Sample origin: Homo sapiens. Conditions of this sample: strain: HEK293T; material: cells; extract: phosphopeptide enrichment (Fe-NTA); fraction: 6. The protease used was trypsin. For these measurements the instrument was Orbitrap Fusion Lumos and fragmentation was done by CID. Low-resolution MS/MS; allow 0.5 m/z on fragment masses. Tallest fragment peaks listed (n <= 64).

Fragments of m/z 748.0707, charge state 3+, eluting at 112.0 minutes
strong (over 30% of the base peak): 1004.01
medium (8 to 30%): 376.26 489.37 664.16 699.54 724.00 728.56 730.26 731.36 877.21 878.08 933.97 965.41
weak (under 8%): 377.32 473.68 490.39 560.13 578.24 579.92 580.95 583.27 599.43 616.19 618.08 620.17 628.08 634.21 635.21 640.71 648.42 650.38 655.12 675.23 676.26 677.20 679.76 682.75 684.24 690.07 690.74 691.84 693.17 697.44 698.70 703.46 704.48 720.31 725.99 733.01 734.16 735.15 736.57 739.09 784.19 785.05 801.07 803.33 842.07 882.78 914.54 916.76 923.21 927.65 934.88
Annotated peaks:
m/z 376.26: y1 +K[TMT6plex]
m/z 489.37: y2 +L
m/z 699.54: b11 2+
m/z 877.21: b15 2+
m/z 933.97: b16 2+ +L
m/z 377.32: y1 M+1
m/z 490.39: y2 M+1
ID: [TMT6plex]-VLSTS[Phospho]TDLEAAVADALK[TMT6plex]
Chance of being right: 0.30
Also possible: [TMT6plex]-VLS[Phospho]TSTDLEAAVADALK[TMT6plex] (0.20); [TMT6plex]-VLSTST[Phospho]DLEAAVADALK[TMT6plex] (0.20); [TMT6plex]-VLST[Phospho]STDLEAAVADALK[TMT6plex] (0.15)
Organism: Homo sapiens